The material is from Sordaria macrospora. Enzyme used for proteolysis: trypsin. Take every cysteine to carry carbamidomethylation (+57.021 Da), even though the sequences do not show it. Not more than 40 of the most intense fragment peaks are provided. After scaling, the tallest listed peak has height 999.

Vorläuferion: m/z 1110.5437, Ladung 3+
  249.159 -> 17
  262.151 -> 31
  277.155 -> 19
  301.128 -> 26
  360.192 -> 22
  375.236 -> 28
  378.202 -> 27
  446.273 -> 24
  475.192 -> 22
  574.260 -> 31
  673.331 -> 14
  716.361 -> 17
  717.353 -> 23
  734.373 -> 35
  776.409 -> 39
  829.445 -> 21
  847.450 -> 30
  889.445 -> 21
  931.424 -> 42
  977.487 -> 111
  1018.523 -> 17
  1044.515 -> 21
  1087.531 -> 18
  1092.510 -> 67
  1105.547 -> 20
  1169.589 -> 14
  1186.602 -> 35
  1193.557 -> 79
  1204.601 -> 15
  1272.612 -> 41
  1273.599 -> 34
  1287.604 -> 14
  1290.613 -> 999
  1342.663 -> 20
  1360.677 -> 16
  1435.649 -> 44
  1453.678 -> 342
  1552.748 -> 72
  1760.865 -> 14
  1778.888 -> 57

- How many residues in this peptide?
  Number of residues: 30.

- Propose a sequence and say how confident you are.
  LYTLNELGNSVSSWNVVYPTDSNGCLALSR
Conf.: firm, 99%

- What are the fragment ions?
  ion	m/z
y12+	1290.61
y13+	1453.68
y9+	977.49
y11+	1193.56
y14+	1552.75
y10+	1092.51
y13-H2O+	1435.65
y12-H2O+	1272.61
y7+	776.41
b6+	734.37
b11-H2O+	1186.60
y12-NH3+	1273.60
y2+	262.15
b7+	847.45
y3+	375.24
b3+	378.20
internal WN	301.13
y4+	446.27
b6-NH3+	717.35
internal SSWN	475.19
y6++	360.19
b7-H2O+	829.45
b10+	1105.55
b2+	277.16
b10-H2O+	1087.53
b9+	1018.52
b6-H2O+	716.36
a2+	249.16
b13-H2O+	1360.68
b16-NH3+	1760.87

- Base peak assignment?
  The ion y12+ accounts for m/z 1290.613: the last 12 residues (PTDSNGCLALSR), charge 1+.

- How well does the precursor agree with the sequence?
  The mass error is +1.8 ppm, as the calculated m/z is 1110.5417.

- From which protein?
  6-phosphogluconolactonase (SMACR_07732, A0A8S8ZMK4), residues 228 to 257.